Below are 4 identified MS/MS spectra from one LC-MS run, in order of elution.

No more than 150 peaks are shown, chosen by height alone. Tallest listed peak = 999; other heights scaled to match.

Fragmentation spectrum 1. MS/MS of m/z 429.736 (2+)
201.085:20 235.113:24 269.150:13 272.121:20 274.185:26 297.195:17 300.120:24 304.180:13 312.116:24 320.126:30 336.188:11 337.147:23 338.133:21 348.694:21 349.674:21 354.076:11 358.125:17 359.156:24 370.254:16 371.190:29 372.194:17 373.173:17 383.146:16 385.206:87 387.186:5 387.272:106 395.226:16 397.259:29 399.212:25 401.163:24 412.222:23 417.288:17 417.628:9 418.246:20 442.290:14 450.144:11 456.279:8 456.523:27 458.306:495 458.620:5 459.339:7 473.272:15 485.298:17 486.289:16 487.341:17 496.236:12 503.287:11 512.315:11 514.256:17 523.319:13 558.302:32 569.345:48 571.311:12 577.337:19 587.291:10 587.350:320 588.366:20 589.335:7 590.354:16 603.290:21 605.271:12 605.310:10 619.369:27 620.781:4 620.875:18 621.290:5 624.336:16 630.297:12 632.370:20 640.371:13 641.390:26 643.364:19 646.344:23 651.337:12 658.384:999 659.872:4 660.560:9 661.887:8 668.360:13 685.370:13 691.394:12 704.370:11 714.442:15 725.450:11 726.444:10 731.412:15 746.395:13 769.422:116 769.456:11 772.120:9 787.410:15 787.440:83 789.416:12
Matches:
1) AEAEALVR 99%
Peak labels:
b2: 201.085
b3: 272.121
y2: 274.185
a4: 373.173
b4-H2O: 383.146
y7-H2O++: 385.206
y3: 387.272
b4: 401.163
y4: 458.306
y5-H2O: 569.345
y5: 587.350
y6-H2O: 640.371
y6: 658.384
y7-H2O: 769.422
y7: 787.440

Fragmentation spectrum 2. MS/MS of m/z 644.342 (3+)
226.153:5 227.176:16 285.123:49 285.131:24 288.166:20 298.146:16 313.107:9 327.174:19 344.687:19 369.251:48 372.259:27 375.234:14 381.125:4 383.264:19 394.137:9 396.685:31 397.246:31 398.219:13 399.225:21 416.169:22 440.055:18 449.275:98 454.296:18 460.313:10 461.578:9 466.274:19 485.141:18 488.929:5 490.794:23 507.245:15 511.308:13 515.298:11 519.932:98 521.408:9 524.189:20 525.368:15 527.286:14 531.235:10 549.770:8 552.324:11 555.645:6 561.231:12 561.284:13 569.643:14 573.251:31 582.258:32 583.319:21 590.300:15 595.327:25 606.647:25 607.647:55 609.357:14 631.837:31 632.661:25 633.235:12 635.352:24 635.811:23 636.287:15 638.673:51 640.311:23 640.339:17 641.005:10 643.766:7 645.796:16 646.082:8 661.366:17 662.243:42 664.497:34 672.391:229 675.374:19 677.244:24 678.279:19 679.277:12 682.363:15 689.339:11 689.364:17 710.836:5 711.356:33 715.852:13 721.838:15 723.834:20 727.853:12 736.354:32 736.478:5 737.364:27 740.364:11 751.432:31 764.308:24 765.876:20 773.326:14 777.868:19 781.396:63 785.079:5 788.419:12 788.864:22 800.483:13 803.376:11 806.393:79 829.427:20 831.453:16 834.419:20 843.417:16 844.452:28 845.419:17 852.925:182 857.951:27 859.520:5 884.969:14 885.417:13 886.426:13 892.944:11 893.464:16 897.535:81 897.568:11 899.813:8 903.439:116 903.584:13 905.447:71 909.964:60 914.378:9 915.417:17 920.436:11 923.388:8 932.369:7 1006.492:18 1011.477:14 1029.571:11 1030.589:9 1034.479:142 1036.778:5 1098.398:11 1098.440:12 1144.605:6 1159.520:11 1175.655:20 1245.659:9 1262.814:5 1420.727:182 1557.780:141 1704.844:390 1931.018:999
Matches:
1) LLFHYNDMPKPDLTVK 99%
Peak labels:
b2: 227.176
internal LFH: 398.219
y8++: 449.275
y4: 460.313
b4: 511.308
y13+++: 519.932
internal LFHY: 561.284
y15+++: 606.647
precursor-NH3+++: 638.673
y6: 672.391
b12-NH3++: 727.853
b12++: 736.354
b6: 788.419
y7: 800.483
b14-H2O++: 834.419
b14++: 843.417
y14++: 852.925
b7-H2O: 885.417
b7-H2O M+1: 886.426
b15++: 892.944
y8: 897.535
b7: 903.439
b8: 1034.479
y12: 1420.727
y13: 1557.780
y14: 1704.844
precursor: 1931.018
Further peaks fit a co-eluting peptide: IGVLVAVESTGDK/2 at m/z 644.36, with b4 383.264, y5 507.245, y6 636.287, y8 806.393

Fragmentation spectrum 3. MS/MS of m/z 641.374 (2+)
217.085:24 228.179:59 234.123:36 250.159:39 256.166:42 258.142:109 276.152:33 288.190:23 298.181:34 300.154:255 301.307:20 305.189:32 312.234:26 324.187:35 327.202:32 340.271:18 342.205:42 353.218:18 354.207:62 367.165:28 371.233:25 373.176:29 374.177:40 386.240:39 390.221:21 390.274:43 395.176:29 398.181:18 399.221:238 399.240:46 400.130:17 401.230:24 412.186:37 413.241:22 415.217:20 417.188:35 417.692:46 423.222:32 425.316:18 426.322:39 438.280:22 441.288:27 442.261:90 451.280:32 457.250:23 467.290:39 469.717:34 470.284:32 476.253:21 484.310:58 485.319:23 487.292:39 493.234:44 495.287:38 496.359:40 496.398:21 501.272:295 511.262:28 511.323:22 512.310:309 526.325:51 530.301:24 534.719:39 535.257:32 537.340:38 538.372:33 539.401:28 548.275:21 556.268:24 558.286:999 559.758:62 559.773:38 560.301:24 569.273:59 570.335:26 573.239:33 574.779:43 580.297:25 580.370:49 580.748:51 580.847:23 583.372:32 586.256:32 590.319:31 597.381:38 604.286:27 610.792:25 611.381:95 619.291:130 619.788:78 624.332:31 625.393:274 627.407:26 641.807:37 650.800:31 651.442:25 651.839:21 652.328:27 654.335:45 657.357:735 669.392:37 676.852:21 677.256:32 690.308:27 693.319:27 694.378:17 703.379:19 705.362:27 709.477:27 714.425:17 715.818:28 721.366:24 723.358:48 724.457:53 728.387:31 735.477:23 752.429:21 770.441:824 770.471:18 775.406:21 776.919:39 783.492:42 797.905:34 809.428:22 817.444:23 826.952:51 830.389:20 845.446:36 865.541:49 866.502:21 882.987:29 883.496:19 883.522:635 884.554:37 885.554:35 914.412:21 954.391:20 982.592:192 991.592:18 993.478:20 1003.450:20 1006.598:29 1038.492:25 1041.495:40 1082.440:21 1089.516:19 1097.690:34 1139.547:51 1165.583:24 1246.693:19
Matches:
1) GEIVILVGPGAEK 99%
Peak labels:
y2-H2O: 258.142
y2: 276.152
b3: 300.154
b4: 399.221
y9++: 442.261
a5: 484.310
y5: 501.272
b5: 512.310
y6: 558.286
b6: 625.393
y7: 657.357
b7: 724.457
y8-H2O: 752.429
y8: 770.441
y9-NH3: 866.502
y9: 883.522
y10: 982.592
b11: 1006.598

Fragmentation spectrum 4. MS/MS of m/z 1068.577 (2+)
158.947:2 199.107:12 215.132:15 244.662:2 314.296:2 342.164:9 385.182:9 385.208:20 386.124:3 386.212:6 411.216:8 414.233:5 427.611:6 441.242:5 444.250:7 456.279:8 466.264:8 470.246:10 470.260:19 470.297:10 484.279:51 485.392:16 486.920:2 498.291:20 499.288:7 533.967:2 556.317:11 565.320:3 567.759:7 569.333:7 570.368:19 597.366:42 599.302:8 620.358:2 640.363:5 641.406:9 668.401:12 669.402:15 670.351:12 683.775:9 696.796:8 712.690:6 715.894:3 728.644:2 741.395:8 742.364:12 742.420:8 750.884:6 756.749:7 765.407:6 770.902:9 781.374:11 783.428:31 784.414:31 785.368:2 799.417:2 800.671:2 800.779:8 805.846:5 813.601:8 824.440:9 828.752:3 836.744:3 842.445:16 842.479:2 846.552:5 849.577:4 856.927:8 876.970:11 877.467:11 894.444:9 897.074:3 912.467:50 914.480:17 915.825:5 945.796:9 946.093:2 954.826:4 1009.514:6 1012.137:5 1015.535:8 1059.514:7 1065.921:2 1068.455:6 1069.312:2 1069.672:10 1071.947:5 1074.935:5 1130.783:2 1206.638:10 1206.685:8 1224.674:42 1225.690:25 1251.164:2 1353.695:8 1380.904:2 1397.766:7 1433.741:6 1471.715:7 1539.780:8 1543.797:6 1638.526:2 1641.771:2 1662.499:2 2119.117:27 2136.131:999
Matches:
1) ALEAVLADEPLTATTGIGHTR 90%
Peak labels:
b4: 385.208
b4 M+1: 386.212
b5-H2O: 466.264
y4: 470.246
b5: 484.279
y5-H2O: 565.320
b6: 597.366
y6: 640.363
b7: 668.401
y7: 741.395
b8-H2O: 765.407
b8: 783.428
y8-H2O: 824.440
y8: 842.445
b9: 912.467
b10: 1009.514
y12: 1224.674
y15: 1539.780
precursor: 2136.131

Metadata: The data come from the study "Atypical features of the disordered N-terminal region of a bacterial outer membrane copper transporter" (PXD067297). Material from Caulobacter vibrioides NA1000 was analysed. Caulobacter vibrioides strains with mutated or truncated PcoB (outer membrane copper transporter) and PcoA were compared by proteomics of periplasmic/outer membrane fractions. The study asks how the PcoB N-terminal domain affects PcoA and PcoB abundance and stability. Conditions of this sample: strain: NA1000; medium: PYE. Protease for the digest: trypsin. Instrument used: timsTOF Pro.